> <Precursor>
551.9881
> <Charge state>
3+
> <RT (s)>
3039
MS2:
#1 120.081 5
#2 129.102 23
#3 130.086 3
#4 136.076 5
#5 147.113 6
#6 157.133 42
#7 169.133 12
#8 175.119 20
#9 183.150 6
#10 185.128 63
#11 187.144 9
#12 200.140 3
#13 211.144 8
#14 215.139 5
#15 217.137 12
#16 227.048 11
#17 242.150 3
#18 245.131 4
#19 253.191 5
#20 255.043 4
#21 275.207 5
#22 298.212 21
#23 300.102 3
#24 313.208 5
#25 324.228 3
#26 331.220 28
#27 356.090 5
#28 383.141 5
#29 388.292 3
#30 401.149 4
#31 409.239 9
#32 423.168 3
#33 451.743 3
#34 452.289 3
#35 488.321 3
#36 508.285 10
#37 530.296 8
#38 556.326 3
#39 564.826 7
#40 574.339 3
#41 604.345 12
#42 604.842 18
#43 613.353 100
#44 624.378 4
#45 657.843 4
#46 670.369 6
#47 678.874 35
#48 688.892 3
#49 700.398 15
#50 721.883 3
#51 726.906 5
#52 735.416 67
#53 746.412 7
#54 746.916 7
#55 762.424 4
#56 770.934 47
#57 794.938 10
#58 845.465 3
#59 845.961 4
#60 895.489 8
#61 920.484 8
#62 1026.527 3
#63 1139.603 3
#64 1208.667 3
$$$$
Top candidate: IALMPLLQAEKDRR - very high, 99%
Calculated monoisotopic mass: 1652.9396 Da; Precursor error: +1.7 ppm; Intensity explained: 71%; Cleavages seen: 10 of 13; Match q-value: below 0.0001; Precursor neutral mass: 1652.942 Da
Fragment ions: a2 (157.13); y1 (175.12); int PL-CO (183.15); b2 (185.13); int PL (211.14); int LM-CO (217.14); int LQ (242.15); int LM (245.13); b3 (298.21); y2-H2O (313.21); int PLL (324.23); y2 (331.22); y7++ (451.74); int PLLQ (452.29); y8++ (508.29); y4-H2O (556.33); y9++ (564.83); y4 (574.34); y10-H2O++ (604.35); y10-NH3++ (604.84); y10++ (613.35); y11++ (678.87); y12-NH3++ (726.91); y12++ (735.42); y13-NH3++ (762.42); y13++ (770.93); y10-NH3 (1208.67)

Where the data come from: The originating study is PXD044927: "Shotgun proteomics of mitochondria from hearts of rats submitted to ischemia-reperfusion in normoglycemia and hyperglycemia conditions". Origin (species): Rattus norvegicus. Sample conditions: material: cardiac mitochondria; treatment: ex vivo ischemia-reperfusion; medium: hyperglycemic Krebs-Henseleit buffer. Proteins were proteolysed with trypsin. MS/MS acquired on Q Exactive HF.